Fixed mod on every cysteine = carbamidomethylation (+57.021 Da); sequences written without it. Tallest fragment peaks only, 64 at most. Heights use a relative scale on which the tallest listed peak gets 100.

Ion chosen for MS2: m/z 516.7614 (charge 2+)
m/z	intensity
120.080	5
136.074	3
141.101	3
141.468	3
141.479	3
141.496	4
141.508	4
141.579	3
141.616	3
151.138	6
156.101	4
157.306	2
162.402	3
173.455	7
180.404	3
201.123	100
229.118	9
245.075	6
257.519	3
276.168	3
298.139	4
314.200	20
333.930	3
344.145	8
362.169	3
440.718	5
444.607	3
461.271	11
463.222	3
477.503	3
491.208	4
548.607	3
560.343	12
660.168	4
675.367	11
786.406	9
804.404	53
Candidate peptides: {"DIEDVFYK(+4.03)": "99%"}
PTMs: a SILAC label on K8
Share of listed intensity explained: 73%
Cleavages seen: 6 of 7
From protein: Serine/arginine-rich splicing factor 1 (SRSF1, Q07955)
Organism: Homo sapiens
What each peak is: 201.123 -> a2, 804.404 -> y6, 314.200 -> y2, 560.343 -> y4, 675.367 -> y5, 461.271 -> y3, 229.118 -> b2, 344.145 -> EDV internal, 151.138 -> y1, 245.075 -> ED internal, 120.080 -> imm. F, 362.169 -> DVF internal, 136.074 -> imm. Y

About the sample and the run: The sample was obtained from Homo sapiens. Proteolytic enzyme: trypsin. Acquisition: HCD on Orbitrap Fusion.